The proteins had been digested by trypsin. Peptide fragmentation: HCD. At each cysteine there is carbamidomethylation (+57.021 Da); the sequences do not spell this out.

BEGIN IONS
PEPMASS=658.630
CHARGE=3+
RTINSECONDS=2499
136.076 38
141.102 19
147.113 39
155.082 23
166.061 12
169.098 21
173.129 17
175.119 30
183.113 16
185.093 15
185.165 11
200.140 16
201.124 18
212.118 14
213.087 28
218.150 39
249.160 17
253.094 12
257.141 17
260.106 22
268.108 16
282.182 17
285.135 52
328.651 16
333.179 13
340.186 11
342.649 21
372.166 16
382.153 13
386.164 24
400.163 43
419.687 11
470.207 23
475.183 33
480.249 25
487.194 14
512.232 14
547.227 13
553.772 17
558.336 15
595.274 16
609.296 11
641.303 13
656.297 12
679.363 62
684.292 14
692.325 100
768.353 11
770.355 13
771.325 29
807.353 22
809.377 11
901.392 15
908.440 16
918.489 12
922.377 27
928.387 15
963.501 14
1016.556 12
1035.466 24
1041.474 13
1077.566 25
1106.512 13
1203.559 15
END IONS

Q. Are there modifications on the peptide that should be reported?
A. No, there is none to report.

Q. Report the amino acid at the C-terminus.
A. Lysine [K].

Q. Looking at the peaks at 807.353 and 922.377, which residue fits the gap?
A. Gap: 115.024 | Match: aspartate (D) | Residue mass: 115.027

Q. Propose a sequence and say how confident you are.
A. FHDFHSPALDDPDFDAK
Probability: 99%

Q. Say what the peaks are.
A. 141.102 [internal PA-CO]; 147.113 [y(1)]; 169.098 [internal PA]; 185.093 [internal SP]; 200.140 [y(2)-H2O]; 201.124 [y(2)-NH3]; 213.087 [internal DP]; 218.150 [y(2)]; 253.094 [internal HD]; 257.141 [a(2)]; 282.182 [internal PAL]; 285.135 [b(2)]; 333.179 [y(3)]; 342.649 [b(5)++]; 372.166 [a(3)]; 382.153 [b(3)-H2O]; 386.164 [b(6)++]; 400.163 [b(3)]; 470.207 [b(8)++]; 475.183 [internal DPDF]; 480.249 [y(4)]; 487.194 [internal DFHS]; 547.227 [b(4)]; 595.274 [y(5)]; 656.297 [a(5)]; 684.292 [b(5)]; 692.325 [y(6)]; 771.325 [b(6)]; 807.353 [y(7)]; 922.377 [y(8)]; 1035.466 [y(9)]; 1106.512 [y(10)]; 1203.559 [y(11)]

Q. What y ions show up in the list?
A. y1, y2, y3, y4, y5, y6, y7, y8, y9, y10 and y11.

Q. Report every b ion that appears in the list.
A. b2, b3, b4, b5, b6 and b8.

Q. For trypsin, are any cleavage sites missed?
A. No missed sites.

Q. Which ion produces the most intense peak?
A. That's y(6) at m/z 692.325, in other words the last 6 residues (PDFDAK), charge 1+.